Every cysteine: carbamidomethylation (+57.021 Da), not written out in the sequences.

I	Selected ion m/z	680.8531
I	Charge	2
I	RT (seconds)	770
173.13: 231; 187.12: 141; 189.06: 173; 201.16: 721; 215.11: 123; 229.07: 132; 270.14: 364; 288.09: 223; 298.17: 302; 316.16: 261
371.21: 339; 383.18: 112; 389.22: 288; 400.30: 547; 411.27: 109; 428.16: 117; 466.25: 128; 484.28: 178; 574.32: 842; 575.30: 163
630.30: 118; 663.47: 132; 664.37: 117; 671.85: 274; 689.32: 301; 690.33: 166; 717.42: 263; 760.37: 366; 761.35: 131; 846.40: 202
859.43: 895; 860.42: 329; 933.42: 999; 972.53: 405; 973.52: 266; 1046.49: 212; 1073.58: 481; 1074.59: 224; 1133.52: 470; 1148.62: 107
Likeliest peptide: TSVTIVADPNTDK (almost certain, 99%)
Modified residues: none
Intensity explained: 55%
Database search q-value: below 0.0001
Source protein: L-aspartate dehydrogenase (nadX, A9A1F7)
Position in protein: 207-219
Measured neutral mass: 1359.692 Da
Explained peaks: b(2) 189.06; b(3)-H2O 270.14; b(3) 288.09; b(4)-H2O 371.21; b(4) 389.22; b(5)-H2O 484.28; y(5) 574.32; y(5) isotope 575.30; y(12)²⁺ 630.30; p-H2O²⁺ 671.85; y(6) 689.32; y(6) isotope 690.33; y(7) 760.37; y(7) isotope 761.35; y(8) 859.43; y(8) isotope 860.42; y(9) 972.53; y(9) isotope 973.52; y(10) 1073.58; y(10) isotope 1074.59

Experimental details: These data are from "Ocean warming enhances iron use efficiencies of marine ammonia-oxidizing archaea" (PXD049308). Derived from Nitrosopumilus maritimus SCM1. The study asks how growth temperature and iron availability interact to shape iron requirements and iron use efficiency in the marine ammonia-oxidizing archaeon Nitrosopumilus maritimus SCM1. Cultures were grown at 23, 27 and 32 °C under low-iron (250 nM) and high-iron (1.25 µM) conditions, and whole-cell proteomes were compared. Sample conditions: strain: SCM1; material: whole cells; medium: trace metal clean medium with 1 mM ammonia. Digested with trypsin. For these measurements the instrument was Orbitrap Fusion. MS2 resolution: low (0.5 m/z tolerance).